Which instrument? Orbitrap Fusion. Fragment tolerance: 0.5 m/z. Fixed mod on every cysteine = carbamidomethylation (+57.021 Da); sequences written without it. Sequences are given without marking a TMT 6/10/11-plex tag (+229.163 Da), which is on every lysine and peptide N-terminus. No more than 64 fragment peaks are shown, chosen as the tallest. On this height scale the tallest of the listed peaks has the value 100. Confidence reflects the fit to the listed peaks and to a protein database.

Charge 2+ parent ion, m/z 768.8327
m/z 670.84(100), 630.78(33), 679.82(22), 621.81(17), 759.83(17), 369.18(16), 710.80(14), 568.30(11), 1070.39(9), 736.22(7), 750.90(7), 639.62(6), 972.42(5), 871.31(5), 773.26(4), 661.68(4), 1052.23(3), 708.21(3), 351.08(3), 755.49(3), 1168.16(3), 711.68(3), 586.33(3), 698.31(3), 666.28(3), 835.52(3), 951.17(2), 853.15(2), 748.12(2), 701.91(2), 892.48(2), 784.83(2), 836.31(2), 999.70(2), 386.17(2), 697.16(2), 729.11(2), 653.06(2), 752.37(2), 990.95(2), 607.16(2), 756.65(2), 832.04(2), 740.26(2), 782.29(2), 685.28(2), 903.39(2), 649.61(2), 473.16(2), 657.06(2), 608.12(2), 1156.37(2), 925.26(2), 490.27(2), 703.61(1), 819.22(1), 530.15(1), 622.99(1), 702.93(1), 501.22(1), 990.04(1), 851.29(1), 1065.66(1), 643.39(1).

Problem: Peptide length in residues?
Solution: It has 10 residues.

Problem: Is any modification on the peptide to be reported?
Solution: Yes. Present: phosphorylation on S3, phosphorylation on S5 and phosphorylation on S7.

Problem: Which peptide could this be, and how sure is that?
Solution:
- RLS(+79.97)PS(+79.97)AS(+79.97)PPR	near certain

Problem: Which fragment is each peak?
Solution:
351.08 → y3-H2O
369.18 → y3
386.17 → b1
568.30 → b3-H3PO4
666.28 → b3
759.83 → parent-H2O^2
773.26 → y7-H3PO4
853.15 → y7-H2O
871.31 → y7
903.39 → b6-H3PO4
1070.39 → b7-H3PO4

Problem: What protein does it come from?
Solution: Serine/arginine repetitive matrix protein 1 (SRRM1, Q8IYB3), residues 387 to 396.

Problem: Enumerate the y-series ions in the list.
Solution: y3 and y7.